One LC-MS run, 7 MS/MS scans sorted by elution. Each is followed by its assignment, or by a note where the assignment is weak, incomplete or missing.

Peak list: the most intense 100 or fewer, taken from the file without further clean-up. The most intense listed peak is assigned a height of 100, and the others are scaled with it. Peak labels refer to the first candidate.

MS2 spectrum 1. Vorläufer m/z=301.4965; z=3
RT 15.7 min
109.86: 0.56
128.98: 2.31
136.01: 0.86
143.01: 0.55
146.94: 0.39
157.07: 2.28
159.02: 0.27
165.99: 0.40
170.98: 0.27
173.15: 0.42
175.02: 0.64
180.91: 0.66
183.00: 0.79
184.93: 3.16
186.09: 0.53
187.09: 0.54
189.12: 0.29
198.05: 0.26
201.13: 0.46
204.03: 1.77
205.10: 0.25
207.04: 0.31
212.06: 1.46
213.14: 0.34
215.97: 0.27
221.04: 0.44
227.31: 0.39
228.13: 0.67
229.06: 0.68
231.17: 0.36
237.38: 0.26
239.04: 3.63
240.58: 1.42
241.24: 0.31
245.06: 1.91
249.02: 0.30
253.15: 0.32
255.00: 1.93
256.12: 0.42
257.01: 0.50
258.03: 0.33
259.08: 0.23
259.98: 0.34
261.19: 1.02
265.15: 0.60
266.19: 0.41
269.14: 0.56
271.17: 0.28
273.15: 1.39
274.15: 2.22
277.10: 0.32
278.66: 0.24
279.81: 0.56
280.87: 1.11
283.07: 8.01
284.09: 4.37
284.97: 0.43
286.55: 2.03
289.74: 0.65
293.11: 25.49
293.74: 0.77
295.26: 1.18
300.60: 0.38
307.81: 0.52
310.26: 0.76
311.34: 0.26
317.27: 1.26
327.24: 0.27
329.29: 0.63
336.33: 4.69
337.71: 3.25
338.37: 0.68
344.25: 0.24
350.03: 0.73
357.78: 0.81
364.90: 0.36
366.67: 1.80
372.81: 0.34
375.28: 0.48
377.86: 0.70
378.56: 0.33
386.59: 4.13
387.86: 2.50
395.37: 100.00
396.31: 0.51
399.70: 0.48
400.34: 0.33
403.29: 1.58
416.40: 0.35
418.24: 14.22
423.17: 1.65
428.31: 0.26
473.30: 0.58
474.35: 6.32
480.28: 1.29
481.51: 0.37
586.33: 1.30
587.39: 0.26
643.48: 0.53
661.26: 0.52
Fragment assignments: y5++ 337.71; y6++ +D 395.37
Best match: IDH[+57.0215]YLGK
How sure: toss-up
Other candidates: [+57.0215]-IDHYLGK (long shot)
Too few site-determining ions to place the modification firmly.

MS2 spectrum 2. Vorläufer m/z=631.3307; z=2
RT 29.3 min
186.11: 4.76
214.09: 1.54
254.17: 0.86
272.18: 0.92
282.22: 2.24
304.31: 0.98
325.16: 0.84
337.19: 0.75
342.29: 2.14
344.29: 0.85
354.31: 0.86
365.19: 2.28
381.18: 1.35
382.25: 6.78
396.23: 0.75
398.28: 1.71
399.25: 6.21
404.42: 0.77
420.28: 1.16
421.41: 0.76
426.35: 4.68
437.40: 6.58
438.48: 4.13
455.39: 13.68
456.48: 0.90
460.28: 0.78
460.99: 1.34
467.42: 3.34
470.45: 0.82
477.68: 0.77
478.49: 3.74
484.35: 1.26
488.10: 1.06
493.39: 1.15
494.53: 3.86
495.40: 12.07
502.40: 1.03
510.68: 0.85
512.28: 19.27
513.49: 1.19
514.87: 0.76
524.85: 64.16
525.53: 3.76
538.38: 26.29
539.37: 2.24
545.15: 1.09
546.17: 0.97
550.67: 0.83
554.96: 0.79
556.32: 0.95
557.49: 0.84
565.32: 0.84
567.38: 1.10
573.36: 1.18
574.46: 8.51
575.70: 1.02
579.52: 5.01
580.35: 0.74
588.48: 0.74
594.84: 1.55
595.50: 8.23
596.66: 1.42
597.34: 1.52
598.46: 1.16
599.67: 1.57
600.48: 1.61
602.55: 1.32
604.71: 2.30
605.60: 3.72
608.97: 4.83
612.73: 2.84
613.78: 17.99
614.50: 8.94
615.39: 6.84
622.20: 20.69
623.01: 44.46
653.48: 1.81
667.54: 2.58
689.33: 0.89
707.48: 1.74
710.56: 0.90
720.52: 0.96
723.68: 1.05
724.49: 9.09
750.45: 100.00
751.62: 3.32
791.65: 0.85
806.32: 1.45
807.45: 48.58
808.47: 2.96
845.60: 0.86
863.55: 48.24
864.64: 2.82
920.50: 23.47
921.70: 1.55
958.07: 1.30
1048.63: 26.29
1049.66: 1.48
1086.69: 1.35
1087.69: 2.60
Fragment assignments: y3+ +YER 467.42; y4+ +A 538.38; y6+ +PD 750.45; y7+ +L 863.55; y8+ +K[+57.0215] 1048.63; y8++ 524.85; y9++ +V 574.46; b3+ +NVK[+57.0215] 399.25; b4+ +L 512.28; b6+ +PD 724.49; b9+ +AYE 1087.69; b3-NH3+ 382.25; b4-H2O+ 494.53; b4-NH3+ 495.40; a2+ 186.11; parent-H2O++ 622.20; y4+ isotope 539.37; y6+ isotope 751.62; y7+ isotope 864.64; y8+ isotope 1049.66
Best match: NVK[+57.0215]LPDAYER
How sure: likely

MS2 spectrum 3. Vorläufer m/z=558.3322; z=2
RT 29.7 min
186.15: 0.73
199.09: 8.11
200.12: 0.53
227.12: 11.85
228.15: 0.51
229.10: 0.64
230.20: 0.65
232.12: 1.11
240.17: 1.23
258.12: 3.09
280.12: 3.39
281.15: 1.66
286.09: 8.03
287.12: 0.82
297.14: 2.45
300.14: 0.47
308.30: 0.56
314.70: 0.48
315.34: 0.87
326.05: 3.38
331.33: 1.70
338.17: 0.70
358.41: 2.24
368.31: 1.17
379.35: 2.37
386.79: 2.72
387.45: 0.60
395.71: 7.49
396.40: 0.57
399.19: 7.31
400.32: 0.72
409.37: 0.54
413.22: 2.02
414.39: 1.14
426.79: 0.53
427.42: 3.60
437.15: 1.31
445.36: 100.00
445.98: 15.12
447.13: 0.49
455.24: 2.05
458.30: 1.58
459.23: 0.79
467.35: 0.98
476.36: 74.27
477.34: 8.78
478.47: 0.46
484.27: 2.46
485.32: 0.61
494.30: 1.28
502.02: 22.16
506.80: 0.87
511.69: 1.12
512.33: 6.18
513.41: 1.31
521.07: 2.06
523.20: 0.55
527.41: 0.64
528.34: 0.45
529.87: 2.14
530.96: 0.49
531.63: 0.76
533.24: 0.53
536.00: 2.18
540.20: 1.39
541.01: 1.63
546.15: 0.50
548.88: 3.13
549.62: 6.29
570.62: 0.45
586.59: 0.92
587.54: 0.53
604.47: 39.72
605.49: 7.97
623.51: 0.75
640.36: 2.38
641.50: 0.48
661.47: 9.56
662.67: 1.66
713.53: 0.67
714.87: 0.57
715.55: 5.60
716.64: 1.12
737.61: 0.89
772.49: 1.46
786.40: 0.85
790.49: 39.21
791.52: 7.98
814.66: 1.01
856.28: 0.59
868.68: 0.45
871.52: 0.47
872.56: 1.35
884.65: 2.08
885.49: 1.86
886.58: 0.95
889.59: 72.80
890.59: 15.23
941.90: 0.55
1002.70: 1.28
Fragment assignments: y3+ +FGR 379.35; y4+ +P 476.36; y5+ +K 604.47; y6+ +E[+57.0215] 790.49; y6++ 395.71; y7+ +V 889.59; y7++ 445.36; y8++ +I 502.02; b2+ +II 227.12; b4+ +VE[+57.0215] 512.33; b5+ +K 640.36; b7+ +PF 884.65; y6-H2O++ 386.79; parent-H2O++ 549.62; y4+ isotope 477.34; b4+ isotope 513.41; y5+ isotope 605.49; b5+ isotope 641.50; y6+ isotope 791.52; y7+ isotope 890.59
Best match: IIVE[+57.0215]KPFGR
How sure: toss-up
Other candidates: IIVEK[+57.0215]PFGR (long shot)
Too few site-determining ions to place the modification firmly.

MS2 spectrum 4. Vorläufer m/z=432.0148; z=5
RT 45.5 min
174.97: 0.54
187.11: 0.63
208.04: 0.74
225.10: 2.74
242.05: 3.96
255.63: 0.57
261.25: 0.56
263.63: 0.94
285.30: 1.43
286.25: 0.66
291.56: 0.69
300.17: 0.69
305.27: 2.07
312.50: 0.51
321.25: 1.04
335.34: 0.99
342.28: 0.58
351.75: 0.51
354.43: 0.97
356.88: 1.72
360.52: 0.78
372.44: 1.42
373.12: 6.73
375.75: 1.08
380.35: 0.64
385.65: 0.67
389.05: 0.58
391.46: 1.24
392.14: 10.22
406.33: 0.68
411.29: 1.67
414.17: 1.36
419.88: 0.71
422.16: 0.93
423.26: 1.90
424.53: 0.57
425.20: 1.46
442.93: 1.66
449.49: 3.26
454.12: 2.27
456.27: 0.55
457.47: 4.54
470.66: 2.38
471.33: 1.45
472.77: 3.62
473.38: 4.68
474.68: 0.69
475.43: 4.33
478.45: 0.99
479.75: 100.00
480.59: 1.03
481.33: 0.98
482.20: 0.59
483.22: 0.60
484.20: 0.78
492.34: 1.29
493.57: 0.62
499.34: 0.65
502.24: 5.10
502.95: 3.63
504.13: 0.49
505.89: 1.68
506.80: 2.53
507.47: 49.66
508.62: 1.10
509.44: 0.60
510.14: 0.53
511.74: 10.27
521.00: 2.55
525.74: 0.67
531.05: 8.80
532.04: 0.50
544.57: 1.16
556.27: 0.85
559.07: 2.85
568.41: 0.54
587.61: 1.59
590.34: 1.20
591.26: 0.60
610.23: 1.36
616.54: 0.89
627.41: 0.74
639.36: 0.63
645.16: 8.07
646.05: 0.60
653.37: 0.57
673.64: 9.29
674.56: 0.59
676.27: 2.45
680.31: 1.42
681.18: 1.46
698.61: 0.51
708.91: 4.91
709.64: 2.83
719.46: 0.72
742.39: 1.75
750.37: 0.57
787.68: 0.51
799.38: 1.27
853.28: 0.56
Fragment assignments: y6++ 457.47; y7++ +F 531.05; y8+++ +I 392.14; y9++ +D 645.16; y10++ +G 673.64; y11++ +A 708.91; b2+ +LQ 242.05; b2-NH3+ 225.10
Best match: LQFHDVAGDIFH[+57.0215]QQC[+57.0215]KR
How sure: long shot
Other candidates: LQFHDVAGDIFHQQC[+57.0215]K[+57.0215]R (long shot); LQFHDVAGD[+57.0215]IFHQQC[+57.0215]KR (long shot)
Too few site-determining ions to place the modification firmly.

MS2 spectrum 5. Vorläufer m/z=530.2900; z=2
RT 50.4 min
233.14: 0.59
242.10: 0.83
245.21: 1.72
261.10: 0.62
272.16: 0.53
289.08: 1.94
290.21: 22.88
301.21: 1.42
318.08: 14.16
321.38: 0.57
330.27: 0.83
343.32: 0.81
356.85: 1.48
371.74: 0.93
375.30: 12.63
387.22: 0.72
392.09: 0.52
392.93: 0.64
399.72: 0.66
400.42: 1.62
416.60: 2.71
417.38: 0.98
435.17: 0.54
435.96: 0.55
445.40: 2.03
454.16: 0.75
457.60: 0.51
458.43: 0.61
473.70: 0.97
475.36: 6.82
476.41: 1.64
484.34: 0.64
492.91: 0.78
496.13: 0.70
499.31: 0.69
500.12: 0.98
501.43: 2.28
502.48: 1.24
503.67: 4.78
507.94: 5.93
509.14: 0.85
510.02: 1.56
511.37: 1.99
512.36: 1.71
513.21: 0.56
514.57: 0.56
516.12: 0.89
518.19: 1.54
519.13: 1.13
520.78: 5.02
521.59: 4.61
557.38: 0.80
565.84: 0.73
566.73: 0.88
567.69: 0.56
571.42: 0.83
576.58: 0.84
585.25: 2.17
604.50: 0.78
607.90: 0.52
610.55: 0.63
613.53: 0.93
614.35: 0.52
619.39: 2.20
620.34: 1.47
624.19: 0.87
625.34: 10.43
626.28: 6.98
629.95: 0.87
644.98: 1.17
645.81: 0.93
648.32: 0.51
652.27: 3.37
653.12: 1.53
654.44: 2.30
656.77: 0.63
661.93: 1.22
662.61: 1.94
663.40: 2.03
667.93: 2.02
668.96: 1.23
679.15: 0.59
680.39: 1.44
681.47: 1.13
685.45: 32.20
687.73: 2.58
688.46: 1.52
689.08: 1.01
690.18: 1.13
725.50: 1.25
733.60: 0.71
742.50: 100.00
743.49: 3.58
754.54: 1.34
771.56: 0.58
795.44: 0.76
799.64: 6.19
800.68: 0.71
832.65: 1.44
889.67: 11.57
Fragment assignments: y3+ +WNR 475.36; y5+ +PI 685.45; y6+ +G 742.50; y7+ +F 889.67; y7++ 445.40; b2+ +[+57.0215]-IF 318.08; b3+ +G 375.30; a2+ 290.21; y3+ isotope 476.41
Best match: [+57.0215]-IFGPIWNR
How sure: very likely
Intensity explained: 59%

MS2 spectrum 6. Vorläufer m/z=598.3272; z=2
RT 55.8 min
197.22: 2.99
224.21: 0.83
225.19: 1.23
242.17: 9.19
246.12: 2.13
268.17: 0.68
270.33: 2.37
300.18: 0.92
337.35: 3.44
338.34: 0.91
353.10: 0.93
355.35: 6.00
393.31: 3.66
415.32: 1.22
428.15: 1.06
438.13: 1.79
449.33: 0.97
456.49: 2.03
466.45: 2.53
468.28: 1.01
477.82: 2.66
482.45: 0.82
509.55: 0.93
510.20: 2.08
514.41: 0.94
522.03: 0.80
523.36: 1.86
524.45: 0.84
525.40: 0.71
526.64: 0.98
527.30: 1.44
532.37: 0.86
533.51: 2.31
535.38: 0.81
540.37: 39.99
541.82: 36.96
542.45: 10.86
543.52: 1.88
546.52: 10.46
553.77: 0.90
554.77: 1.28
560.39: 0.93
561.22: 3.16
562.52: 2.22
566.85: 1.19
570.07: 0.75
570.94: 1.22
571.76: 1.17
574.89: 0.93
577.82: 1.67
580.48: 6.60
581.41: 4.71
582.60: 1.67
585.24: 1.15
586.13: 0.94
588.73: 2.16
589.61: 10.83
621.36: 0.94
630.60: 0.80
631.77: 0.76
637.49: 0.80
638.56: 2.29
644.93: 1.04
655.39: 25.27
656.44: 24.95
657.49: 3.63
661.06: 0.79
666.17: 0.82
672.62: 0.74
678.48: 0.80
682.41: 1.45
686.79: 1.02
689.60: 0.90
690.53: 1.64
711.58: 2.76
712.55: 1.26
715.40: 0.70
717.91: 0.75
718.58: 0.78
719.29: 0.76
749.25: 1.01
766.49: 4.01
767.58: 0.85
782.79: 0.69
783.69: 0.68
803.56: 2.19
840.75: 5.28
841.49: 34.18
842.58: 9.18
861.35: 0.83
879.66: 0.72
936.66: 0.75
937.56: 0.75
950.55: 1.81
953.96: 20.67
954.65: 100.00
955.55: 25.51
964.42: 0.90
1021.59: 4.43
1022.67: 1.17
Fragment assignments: y2+ +AR 246.12; y3+ +F 393.31; y4+ +F 540.37; y6+ +ED[+57.0215] 841.49; y7+ +L 954.65; y7++ 477.82; y8++ +K 541.82; b2+ +LK 242.17; b3+ +L 355.35; b5+ +ED[+57.0215] 656.44; b6+ +F 803.56; b8+ +FA 1021.59; b3-H2O+ 337.35; b4-H2O+ 466.45; b5-H2O+ 638.56; parent-H2O++ 589.61; b5+ isotope 657.49; y6+ isotope 842.58; y7+ isotope 955.55; b8+ isotope 1022.67
Best match: LKLED[+57.0215]FFAR
How sure: likely
Other candidates: LKLE[+57.0215]DFFAR (long shot)
Too few site-determining ions to place the modification firmly.

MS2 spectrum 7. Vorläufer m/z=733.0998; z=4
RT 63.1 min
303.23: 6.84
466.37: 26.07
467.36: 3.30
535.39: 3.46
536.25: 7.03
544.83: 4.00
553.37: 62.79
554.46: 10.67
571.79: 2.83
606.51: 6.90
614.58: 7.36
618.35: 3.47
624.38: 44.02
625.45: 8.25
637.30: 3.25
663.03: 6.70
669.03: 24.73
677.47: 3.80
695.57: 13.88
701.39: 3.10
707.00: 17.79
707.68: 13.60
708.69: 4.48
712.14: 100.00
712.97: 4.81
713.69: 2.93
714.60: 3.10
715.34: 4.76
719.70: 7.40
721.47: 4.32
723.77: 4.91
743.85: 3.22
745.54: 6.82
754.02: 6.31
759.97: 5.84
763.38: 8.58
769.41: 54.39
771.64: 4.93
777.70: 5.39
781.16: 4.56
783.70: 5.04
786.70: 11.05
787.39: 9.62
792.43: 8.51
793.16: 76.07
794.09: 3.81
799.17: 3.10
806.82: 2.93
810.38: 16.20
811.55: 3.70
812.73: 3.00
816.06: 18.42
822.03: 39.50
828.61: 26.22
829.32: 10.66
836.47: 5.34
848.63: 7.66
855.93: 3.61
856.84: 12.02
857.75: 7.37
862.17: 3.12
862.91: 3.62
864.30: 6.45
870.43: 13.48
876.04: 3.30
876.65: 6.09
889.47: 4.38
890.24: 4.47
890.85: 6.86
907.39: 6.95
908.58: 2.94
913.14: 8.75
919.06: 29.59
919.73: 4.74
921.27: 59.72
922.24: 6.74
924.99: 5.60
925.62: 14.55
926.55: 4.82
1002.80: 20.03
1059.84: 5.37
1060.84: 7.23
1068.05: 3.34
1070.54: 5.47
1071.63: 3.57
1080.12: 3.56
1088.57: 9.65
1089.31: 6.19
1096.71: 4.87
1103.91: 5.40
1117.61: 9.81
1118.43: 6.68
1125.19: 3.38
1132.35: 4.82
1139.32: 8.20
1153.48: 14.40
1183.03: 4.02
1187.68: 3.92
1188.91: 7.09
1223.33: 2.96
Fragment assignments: y2+ +QR 303.23; y3+ +Y 466.37; y4+ +S 553.37; y5+ +A 624.38; y6+ +A 695.57; y7+ +D 810.38; y8+ +D 925.62; y9+ +Y 1088.57; b13++ 793.16; b14++ +A 828.61; b15++ +G 856.84; b16++ +Q 921.27; b17++ +Y 1002.80; b17+++ 669.03; b19++ +DD 1117.61; b20++ +A 1153.48; b20+++ 769.41; b22+++ +AS 822.03; b24+++ +YQ 919.06; y4-H2O+ 535.39; y6-H2O+ 677.47; y7-H2O+ 792.43; y21+++ or b22-H2O+++ 816.06; y4+ isotope 554.46; y5+ isotope 625.45; y7+ isotope 811.55; y8+ isotope 926.55
Best match: LKLEDFFARN[+0.9840]SYVAGQYDDAASYQR picked at isotope +1
How sure: very likely
Intensity explained: 55%

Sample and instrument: The sample is from Homo sapiens. The sample: genotype: G6PD site-specific acetyl-lysine K89; extract: in-gel trypsin digest of G6PD band. Proteolysis: trypsin. Setup: LTQ Orbitrap, CID. Fragment m/z values are accurate only to about 0.5.